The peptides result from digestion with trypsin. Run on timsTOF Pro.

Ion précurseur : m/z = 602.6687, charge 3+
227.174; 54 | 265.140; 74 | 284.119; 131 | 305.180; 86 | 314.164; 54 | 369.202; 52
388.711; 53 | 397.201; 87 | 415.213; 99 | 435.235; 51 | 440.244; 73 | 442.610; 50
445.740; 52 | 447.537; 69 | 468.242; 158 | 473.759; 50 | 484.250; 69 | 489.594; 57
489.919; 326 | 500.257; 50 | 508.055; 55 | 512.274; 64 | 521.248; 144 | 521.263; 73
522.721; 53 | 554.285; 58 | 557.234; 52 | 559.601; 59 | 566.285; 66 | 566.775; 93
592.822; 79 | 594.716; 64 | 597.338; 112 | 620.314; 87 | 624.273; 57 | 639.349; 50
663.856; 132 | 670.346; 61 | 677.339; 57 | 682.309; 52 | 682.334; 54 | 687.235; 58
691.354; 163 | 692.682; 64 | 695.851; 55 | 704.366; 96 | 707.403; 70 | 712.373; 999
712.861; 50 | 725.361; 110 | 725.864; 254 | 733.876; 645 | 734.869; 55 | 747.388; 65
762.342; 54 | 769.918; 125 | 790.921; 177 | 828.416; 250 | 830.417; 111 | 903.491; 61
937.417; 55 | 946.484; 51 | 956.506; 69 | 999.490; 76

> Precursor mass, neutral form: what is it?
With 1.00728 as the proton mass, (m/z − 1.00728) × 3 = 1804.984 Da.

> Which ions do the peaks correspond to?
305.180 is y3; 521.263 is y5; 620.314 is y6; 691.354 is y7; 828.416 is y8; 956.506 is y9; 663.856 is y13++; 712.373 is y14++; 284.119 is PGE internal; 468.242 is PGELA internal

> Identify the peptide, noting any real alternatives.
RLLPGELAKHAVSEGTK, 0.90